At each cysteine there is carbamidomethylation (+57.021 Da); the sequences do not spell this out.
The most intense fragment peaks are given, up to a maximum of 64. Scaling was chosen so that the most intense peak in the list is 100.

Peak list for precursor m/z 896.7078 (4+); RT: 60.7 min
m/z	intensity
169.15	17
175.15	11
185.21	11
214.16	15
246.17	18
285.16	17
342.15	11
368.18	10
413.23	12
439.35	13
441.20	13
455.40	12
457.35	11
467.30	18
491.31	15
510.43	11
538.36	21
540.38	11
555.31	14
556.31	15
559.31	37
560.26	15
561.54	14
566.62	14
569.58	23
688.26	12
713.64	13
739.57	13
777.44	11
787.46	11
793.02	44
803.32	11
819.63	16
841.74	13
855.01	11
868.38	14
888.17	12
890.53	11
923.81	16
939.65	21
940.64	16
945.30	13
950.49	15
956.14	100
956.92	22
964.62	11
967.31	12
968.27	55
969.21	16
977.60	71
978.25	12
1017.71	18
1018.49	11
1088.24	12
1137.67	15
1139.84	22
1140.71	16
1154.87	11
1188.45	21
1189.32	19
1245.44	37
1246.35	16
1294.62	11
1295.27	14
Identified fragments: [(175.15, "y1+ +R"), (246.17, "y2+ +A"), (559.31, "y5+ +SPE"), (787.46, "y7+ +LD"), (491.31, "y9++ +GH"), (1137.67, "y10+ +R"), (569.58, "y10++"), (739.57, "y14++"), (939.65, "y18++"), (968.27, "y19++ +G"), (1017.71, "y20++ +V"), (1139.84, "y22++ +PF"), (1188.45, "y23++ +P"), (1245.44, "y25++ +GG"), (1294.62, "y26++ +V"), (977.60, "y29+++ +PPM[Oxidation]"), (214.16, "b3+ +AAA"), (285.16, "b4+ +A"), (457.35, "b6+ +AT"), (556.31, "b7+ +V"), (538.36, "b7-H2O+"), (560.26, "y5+ isotope")]
Shortlist:
1) AAAAATVVPPM[Oxidation]VGGPPFVGPVGFGPADRGHLDSPEAR	firm, 99%
PTMs: oxidation on M11 | Calculated monoisotopic mass: 3582.8042 Da | Precursor error: -0.6 ppm | From protein: RNA-binding protein 42 (Rbm42, Q91V81) | Position in protein: 101-137 | Precursor neutral mass: 3582.802 Da | Residues the ladder does not order: A5-T6, P9-M11, P16-F17, P20-F23, G24-D27, G29-H30, L31-D32, S33-E35

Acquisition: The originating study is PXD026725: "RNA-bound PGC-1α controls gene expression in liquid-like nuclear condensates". Material from Mus musculus was analysed. The study asks how the C-terminal domain of the transcriptional coactivator PGC-1α binds RNA and assembles protein complexes in muscle cells. Recombinant His-tagged PGC-1α CTD was used to pull down interacting proteins from C2C12 myotube nuclear extracts, with or without RNase treatment, against no-bait controls; TMT proteomics was also performed. Cleavage enzyme: trypsin. MS2 resolution: low (0.5 m/z tolerance).